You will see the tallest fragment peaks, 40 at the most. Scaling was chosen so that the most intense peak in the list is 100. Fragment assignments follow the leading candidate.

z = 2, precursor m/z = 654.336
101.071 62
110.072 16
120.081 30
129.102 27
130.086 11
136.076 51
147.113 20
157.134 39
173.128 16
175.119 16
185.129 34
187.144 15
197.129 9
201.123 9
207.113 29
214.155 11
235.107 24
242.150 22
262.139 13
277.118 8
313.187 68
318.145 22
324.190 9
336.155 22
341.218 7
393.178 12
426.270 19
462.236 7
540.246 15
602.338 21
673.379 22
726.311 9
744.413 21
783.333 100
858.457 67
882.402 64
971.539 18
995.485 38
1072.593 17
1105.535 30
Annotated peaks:
m/z 147.113: y_1
m/z 262.139: y_2
m/z 393.178: y_3
m/z 540.246: y_4
m/z 726.311: y_6
m/z 783.333: y_7
m/z 882.402: y_8
m/z 995.485: y_9
m/z 185.129: b_2
m/z 313.187: b_3
m/z 426.270: b_4
m/z 129.102: y_1-H2O
m/z 130.086: y_1-NH3
m/z 1105.535: y_10-H2O
m/z 157.134: a_2
m/z 214.155: LQ-CO internal
m/z 242.150: LQ internal
m/z 277.118: EF internal
m/z 341.218: QLV internal
m/z 101.071: imm. Q
m/z 120.081: imm. F
Peptide call: ALQLVGGEFMDK
Reliability: secure
Formula: C58H94N14O18S
Explained intensity: 61%
Bond coverage: 9 of 11
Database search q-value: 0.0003
Taxon: Nematostella vectensis
Neutral mass: 1306.657 Da

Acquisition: Derived from Nematostella vectensis. Proteins were subjected to digestion with trypsin. Run on Q Exactive. Note that fragments of known charge are reported as if singly charged.